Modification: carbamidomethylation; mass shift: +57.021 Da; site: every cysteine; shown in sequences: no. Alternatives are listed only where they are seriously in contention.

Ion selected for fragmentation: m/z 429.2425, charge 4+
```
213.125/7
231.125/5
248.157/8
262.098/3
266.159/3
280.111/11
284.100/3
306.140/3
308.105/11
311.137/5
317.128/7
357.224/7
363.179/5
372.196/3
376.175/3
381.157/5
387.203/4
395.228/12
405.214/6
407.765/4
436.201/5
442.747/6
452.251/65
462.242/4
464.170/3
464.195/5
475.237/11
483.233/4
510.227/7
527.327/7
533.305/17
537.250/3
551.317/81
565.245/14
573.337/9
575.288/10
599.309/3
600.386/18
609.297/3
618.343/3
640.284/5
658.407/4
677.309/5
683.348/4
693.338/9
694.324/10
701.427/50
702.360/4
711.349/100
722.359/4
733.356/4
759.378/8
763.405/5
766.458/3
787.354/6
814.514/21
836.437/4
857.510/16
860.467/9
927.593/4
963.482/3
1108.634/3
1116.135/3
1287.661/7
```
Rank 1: KHDVCFLITVRPTK (near certain, 99%)
Molecular formula: C77H128N22O20S
Calculated mass: 1712.9396 Da
Precursor mass error: +0.8 ppm
Cleavages seen: 8 of 13
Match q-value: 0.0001
Source protein: RNA helicase aquarius (Aqr, Q8CFQ3)
Position in protein: 558-571
Order not fixed by the main ion series: K1-H2, D3-C5, R11-P12, T13-K14
Fragment ions: y2 (248.157), y5 (600.386), y6 (701.427), y7 (814.514), y7^2 (407.765), y8 (927.593), b2 (266.159), b5 (640.284), b6 (787.354), b9^3 (372.196), b10^3 (405.214), b3-H2O (363.179), b4-H2O (462.242), internal TVR (357.224)

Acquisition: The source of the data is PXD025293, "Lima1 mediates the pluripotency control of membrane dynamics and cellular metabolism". The origin of the sample is Mus musculus. Conditions of this sample: treatment: proximity-dependent biotinylation of Lima1 interactors; extract: anti-biotin antibody enrichment of biotinylated peptides. The proteins had been digested by trypsin. Instrument: timsTOF Pro. Note that fragments of known charge are reported as if singly charged.